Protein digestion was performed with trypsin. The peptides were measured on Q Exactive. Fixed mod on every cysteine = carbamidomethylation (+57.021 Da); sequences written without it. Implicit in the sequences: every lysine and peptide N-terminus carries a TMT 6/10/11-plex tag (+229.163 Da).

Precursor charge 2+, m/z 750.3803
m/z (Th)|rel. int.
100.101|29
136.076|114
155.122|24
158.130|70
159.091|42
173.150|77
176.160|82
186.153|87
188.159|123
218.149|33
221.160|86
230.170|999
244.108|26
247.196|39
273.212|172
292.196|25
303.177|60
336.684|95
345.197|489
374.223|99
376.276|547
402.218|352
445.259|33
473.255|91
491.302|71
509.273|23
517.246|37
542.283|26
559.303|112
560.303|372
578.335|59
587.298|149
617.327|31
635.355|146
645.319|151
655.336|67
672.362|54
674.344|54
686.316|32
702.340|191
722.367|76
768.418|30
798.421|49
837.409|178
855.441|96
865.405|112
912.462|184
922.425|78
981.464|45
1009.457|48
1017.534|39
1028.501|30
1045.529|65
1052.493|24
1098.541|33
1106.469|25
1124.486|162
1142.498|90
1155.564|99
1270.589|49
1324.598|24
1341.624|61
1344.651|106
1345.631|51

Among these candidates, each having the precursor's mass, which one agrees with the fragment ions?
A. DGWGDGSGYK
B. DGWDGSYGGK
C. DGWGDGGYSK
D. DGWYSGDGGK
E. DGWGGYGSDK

The answer is E, DGWGGYGSDK.

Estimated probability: 99%
Identified fragments:
ion	m/z
y1	376.276
y2	491.302
y3	578.335
y4	635.355
y5	798.421
y6	855.441
y7	912.462
y8	1098.541
y9	1155.564
b1	345.197
b2	402.218
b4	645.319
b5	702.340
b6	865.405
b7	922.425
b8	1009.457
b9	1124.486
b9-H2O	1106.469
a2	374.223
a3	560.303
a4	617.327
a5	674.344
a6	837.409
a8	981.464
GW internal	244.108
imm. Y	136.076
imm. W	159.091
tag ion	230.170